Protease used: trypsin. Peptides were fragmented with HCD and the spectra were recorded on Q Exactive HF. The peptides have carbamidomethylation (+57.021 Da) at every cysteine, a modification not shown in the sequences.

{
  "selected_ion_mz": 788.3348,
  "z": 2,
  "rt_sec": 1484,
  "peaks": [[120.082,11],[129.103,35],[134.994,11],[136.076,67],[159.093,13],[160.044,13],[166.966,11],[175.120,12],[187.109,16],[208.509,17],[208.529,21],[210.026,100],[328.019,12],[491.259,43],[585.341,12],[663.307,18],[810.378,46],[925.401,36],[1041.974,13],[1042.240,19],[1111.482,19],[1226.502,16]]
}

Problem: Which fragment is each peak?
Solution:
136.076 immonium Y
810.378 y8
491.259 y5
925.401 y9
1111.482 y10
663.307 y7
187.109 b2
1226.502 y11
159.093 immonium W
175.120 y1
120.082 immonium F

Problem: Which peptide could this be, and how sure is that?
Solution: VSYDWDFGDGATSR
Posterior probability: 0.90